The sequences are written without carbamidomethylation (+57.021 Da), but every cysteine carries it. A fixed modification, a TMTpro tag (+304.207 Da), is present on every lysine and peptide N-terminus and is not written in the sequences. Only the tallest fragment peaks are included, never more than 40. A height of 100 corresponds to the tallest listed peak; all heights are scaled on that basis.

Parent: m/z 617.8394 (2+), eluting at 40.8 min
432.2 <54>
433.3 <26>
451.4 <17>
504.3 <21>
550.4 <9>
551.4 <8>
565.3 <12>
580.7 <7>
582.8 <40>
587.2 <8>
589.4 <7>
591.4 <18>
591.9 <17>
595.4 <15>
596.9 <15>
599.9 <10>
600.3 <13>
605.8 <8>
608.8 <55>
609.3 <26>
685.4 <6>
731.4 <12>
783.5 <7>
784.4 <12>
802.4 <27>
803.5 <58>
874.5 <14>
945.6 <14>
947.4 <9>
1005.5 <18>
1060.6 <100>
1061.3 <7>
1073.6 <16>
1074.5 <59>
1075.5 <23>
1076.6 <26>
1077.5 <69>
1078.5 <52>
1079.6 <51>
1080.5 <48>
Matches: {"QALGEAADR": "99%"}
Formula: C45[13C]7H88N14[15N]2O18; Monoisotopic mass: 1233.6638 Da; Mass error: +0.4 ppm; Matched intensity: 40%; Bonds covered: 6 of 8; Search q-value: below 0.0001; Species: Streptomyces formicae; Precursor neutral mass: 1233.664 Da; Stretches of unproven order: L3-E5
Annotated peaks:
432.2: y(4)
433.3: b(1)
504.3: b(2)
589.4: a(3)
600.3: b(3)-17 or y(6)-18
608.8: precursor-18^2
731.4: y(7)
802.4: y(8)
803.5: b(5)
874.5: b(6)
945.6: b(7)
1060.6: b(8)

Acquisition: The sample analysed here came from Streptomyces formicae. Recorded for this sample: material: whole-cell biomass; medium: SFM agar; time: 5 days growth. Peptides were generated by digestion with trypsin. The instrument in this experiment was Orbitrap Eclipse; ions were fragmented by CID. Fragment tolerance: 0.5 m/z.